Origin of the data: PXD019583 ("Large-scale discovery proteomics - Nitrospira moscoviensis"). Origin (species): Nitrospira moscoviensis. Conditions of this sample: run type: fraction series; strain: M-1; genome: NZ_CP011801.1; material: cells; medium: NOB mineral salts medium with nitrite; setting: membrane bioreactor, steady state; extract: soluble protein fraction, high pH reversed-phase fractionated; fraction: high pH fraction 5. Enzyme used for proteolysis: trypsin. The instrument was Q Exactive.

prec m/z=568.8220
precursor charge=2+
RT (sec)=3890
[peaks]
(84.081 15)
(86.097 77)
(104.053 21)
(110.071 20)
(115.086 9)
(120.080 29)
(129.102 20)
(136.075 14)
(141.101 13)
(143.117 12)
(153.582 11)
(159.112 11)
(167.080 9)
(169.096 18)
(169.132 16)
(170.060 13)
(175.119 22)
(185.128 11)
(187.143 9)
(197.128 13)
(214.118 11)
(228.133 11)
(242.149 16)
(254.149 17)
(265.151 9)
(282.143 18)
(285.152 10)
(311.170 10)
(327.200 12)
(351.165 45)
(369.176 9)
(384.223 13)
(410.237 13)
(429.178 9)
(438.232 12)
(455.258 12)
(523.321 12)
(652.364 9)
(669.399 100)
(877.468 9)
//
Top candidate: (-17.03)-QAVSVPVNALR
Assignment confidence: 90%
Error: -4.8 ppm
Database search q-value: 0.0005
Order taken from the database: Q1-V3, P6-L10
Ions assigned:
175.119 → y1
669.399 → y6
282.143 → b3
369.176 → b4
351.165 → b4-H2O
254.149 → a3
169.132 → VP-CO internal
185.128 → AL internal
197.128 → VP internal
214.118 → VN internal
311.170 → PVN internal
410.237 → VPVN internal
86.097 → imm. L/I